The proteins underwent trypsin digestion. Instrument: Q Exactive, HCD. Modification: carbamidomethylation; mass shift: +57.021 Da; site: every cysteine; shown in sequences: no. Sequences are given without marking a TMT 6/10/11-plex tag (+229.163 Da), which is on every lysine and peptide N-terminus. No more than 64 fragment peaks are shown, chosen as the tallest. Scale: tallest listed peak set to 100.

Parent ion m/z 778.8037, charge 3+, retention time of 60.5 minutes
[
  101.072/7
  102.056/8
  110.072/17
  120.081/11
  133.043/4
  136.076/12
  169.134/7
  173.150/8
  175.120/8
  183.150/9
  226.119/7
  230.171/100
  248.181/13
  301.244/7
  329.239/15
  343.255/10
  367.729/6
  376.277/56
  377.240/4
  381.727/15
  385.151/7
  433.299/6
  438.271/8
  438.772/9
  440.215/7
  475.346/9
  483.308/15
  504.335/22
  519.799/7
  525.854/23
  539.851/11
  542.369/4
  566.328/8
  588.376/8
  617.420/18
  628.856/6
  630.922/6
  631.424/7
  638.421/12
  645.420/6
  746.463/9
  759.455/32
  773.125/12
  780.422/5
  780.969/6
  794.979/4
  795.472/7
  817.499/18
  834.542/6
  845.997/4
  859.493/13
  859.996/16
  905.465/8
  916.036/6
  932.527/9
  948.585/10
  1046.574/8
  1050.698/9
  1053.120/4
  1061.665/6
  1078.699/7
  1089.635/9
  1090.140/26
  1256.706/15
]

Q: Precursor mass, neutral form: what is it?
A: Multiplying (m/z − 1.00728) by 3 gives a neutral mass of 2333.389 Da.

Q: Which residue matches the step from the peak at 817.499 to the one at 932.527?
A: The match is aspartate (D): gap 115.028, residue mass 115.027.

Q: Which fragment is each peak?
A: imm Q (101.072), imm E (102.056), tag ion (230.171), y(1) (376.277), int NIPL (438.271), int PLND (440.215), b(7)^2 (483.308), y(2) (504.335), b(8)^2 (539.851), b(9)^2 (588.376), y(3) (617.420), y(9)^2 (628.856), b(4)-17 (638.421), y(4) (746.463), b(12)^2 (759.455), p-17^3 (773.125), b(13)^2 (794.979), y(5) (817.499), b(6)-17 (834.542), b(14)^2 (859.493), b(14)^2 iso1 (859.996), b(15)^2 (916.036), y(6) (932.527), b(7)-17 (948.585), y(7) (1046.574), a(8) (1050.698), b(8)-17 (1061.665), b(8) (1078.699), y(9) (1256.706)

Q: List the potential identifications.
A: GIVRPVNIPLNDAELQK - 0.98